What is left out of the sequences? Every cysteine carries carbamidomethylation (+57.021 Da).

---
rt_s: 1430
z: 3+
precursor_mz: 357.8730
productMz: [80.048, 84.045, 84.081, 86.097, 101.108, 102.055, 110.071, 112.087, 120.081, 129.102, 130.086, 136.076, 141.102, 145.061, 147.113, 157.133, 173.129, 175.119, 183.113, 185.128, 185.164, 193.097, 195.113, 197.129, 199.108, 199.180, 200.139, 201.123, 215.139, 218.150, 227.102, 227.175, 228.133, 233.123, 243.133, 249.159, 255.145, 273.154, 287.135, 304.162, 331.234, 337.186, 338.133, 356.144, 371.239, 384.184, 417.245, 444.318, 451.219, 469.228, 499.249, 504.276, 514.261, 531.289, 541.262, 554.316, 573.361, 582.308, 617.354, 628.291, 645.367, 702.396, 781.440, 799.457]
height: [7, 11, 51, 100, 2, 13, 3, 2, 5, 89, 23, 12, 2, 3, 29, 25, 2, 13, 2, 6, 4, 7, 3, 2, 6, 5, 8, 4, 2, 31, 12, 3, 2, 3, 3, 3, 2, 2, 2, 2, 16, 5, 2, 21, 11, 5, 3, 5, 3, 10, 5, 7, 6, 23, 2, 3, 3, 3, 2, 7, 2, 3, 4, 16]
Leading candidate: SGKPEELLAK
Reliability: 99%
Mods: none
Molecular formula: C47H82N12O16
Theoretical neutral mass: 1070.5972 Da
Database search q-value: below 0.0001
Observed mass: 1070.597 Da
Order not shown by the fragments: S1-G2
Marked peaks: 84.045: imm(E-H2O) | 84.081: imm(K-NH3) | 86.097: imm(L/I) | 101.108: imm(K) | 102.055: imm(E) | 129.102: y1-H2O | 130.086: y1-NH3 | 145.061: b2 | 147.113: y1 | 200.139: y2-H2O | 201.123: y2-NH3 | 218.150: y2 | 255.145: b3-H2O | 273.154: b3 | 331.234: y3 | 338.133: internal PEE-H2O | 356.144: internal PEE | 444.318: y4 | 469.228: internal PEEL | 499.249: b5 | 573.361: y5 | 582.308: internal PEELL | 628.291: b6 | 702.396: y6 | 781.440: y7-H2O | 799.457: y7

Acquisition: The sample was obtained from Schistosoma mansoni. Conditions of this sample: material: male posterior third (back end); time: adult, 45 days after mouse infection; sex: male. The sample was digested using trypsin.